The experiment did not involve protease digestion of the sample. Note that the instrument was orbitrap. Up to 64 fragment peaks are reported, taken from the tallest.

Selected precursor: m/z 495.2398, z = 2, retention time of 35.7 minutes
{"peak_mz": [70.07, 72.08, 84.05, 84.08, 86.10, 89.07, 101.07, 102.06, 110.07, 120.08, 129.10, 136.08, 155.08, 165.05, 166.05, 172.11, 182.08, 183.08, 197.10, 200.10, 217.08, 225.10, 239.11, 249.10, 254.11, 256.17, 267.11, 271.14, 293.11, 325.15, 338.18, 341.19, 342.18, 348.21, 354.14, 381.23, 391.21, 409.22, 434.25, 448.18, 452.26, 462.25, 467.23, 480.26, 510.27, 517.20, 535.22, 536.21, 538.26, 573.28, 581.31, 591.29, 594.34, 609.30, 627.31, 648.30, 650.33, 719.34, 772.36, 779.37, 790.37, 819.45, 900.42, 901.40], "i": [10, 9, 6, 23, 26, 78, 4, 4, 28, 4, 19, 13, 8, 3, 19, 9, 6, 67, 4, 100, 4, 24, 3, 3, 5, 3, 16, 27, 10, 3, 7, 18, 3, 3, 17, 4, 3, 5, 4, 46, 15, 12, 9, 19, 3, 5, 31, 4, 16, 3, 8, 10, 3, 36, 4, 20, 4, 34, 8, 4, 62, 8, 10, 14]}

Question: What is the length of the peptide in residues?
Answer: 9 residues long.

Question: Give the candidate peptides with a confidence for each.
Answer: AQAALSHEY, probability 99%

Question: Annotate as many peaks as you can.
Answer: 84.05 is Imm-E-H2O, 86.10 is Imm-L/I, 101.07 is Imm-Q, 102.06 is Imm-E, 110.07 is Imm-H, 136.08 is Imm-Y, 172.11 is a2, 182.08 is y1, 183.08 is b2-NH3, 197.10 is int SH-CO, 200.10 is b2, 225.10 is int SH, 239.11 is int HE-CO, 249.10 is int HE-H2O, 254.11 is b3-NH3, 256.17 is int AAL, 267.11 is int HE, 271.14 is b3, 293.11 is y2-H2O, 325.15 is b4-NH3, 338.18 is int LSH, 342.18 is b4, 354.14 is int SHE, 409.22 is int ALSH, 448.18 is y3, 467.23 is int LSHE, 517.20 is y4-H2O, 535.22 is y4, 648.30 is y5, 719.34 is y6, 772.36 is y7-H2O, 790.37 is y7, 900.42 is y8-H2O, 901.40 is y8-NH3

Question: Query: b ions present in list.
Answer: b2, b3 and b4.

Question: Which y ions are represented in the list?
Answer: y1, y3, y4, y5, y6 and y7.

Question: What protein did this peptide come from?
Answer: Cyclin-dependent kinase 14 (CDK14, O94921), residues 410 to 418.

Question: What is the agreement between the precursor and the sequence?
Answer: Calculation gives m/z 495.2380, hence an error of +3.7 ppm.